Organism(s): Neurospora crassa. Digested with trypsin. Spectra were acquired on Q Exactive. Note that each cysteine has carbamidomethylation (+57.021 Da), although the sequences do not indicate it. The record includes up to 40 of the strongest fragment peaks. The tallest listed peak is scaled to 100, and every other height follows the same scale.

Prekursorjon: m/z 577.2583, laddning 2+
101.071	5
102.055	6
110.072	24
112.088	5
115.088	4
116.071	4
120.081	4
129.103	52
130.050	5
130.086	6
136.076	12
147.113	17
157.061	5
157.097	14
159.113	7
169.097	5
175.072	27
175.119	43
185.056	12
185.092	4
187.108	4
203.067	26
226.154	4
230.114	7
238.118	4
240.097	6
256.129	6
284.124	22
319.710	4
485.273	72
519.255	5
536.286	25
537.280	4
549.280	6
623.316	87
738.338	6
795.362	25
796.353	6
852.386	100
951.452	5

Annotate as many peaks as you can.
175.119 [y1+], 536.286 [y4+], 623.316 [y5+], 738.338 [y6+], 795.362 [y7+], 852.386 [y8+], 951.452 [y9+], 203.067 [b2+], 519.255 [y4-NH3+], 185.056 [b2-H2O+], 284.124 [b3-H2O+], 175.072 [a2+], 129.103 [internal-VG-CO], 157.097 [internal-VG], 159.113 [internal-SV-CO], 169.097 [internal-SV-H2O], 185.092 [internal-SP], 187.108 [internal-SV], 112.088 [immonium R-NH3], 136.076 [immonium Y]

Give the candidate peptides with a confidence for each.
DSVGGDSPYTR
Assignment confidence: almost certain

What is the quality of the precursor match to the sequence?
Taking 577.2596 as the calculated m/z, the error equals -2.3 ppm.

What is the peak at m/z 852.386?
The peak at m/z 852.386 belongs to y8+, i.e. the last 8 residues (GGDSPYTR), charge 1+.

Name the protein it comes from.
Mitochondrial aspartate-glutamate transporter AGC1 (NCU01241, Q1K816), residues 655 to 665.

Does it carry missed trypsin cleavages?
Missed cleavages: none.